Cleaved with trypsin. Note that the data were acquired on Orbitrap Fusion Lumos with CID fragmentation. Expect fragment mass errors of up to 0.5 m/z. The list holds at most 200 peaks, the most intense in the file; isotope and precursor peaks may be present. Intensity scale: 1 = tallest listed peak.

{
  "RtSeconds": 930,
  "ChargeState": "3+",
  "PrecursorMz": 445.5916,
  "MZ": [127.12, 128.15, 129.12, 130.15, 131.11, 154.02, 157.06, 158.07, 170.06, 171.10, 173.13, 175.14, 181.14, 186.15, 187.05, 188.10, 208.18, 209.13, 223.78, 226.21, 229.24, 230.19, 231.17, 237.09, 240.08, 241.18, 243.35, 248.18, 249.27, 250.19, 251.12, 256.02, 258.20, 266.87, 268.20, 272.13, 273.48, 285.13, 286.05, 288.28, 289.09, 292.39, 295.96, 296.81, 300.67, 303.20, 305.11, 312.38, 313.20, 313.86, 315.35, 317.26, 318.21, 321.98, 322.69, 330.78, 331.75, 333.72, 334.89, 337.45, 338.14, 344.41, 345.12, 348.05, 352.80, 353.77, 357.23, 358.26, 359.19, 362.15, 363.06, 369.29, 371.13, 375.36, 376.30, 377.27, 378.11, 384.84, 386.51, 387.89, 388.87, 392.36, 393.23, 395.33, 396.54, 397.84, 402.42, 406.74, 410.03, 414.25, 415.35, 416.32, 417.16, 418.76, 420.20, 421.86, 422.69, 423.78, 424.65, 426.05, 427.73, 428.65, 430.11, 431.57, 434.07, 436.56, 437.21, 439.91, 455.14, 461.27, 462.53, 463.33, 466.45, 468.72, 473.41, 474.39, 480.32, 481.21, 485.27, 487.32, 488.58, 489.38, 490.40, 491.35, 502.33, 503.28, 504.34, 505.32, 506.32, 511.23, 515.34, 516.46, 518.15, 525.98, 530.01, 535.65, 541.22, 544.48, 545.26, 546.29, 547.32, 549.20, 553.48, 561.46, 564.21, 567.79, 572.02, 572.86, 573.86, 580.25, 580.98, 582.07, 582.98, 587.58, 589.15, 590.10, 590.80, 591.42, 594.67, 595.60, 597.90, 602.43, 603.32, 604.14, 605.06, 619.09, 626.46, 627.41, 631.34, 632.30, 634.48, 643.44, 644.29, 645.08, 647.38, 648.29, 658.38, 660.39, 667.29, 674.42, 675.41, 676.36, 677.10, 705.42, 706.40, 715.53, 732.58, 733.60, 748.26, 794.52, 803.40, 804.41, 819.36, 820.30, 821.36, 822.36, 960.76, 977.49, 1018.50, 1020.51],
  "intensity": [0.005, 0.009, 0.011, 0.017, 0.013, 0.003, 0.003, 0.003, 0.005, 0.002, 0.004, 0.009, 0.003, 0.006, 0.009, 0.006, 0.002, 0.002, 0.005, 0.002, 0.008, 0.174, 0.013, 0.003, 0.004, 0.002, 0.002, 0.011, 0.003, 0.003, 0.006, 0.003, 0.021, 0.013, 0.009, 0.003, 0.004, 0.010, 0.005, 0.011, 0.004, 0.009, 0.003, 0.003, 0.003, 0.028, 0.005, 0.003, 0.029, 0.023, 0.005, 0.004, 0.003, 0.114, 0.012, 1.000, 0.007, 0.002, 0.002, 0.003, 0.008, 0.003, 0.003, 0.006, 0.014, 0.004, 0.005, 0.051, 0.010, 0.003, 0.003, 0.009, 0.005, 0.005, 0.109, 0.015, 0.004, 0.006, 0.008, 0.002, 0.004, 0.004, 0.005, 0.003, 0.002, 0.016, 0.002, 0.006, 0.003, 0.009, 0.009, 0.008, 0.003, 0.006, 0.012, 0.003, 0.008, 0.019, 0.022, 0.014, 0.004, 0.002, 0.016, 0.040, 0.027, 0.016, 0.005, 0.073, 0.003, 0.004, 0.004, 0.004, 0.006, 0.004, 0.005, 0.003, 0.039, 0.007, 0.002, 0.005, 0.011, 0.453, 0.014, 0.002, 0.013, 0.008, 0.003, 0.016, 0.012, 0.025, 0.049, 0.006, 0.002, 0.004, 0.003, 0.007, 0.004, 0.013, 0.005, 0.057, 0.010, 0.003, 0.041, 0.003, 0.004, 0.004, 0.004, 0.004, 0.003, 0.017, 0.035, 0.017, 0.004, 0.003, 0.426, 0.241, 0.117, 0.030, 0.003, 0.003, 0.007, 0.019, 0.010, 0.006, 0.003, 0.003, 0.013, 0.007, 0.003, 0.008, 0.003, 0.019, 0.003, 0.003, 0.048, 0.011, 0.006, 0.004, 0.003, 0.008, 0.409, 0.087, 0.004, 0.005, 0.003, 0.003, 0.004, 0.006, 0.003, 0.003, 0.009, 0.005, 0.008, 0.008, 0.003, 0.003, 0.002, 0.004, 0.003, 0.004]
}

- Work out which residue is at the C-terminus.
  K, that is, lysine.

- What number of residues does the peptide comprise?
  Peptide length = 7 residues.

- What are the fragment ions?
  330.78: y3++, 489.38: y6++ or b2, 675.41: b4, 321.98: y3-H2O++, 376.30: y1, 676.36: b4 iso1, 439.91: parent-H2O+++, 546.29: b3, 515.34: y2-NH3, 377.27: y1 iso1, 547.32: b3 iso1, 516.46: y2-NH3 iso1

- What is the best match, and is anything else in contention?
  [+229.1629]-QMGEQRK[+229.1629]
Probability: 95%

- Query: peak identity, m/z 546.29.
  m/z 546.29 is identified as b3, representing the first 3 residues (QMG), charge 1+.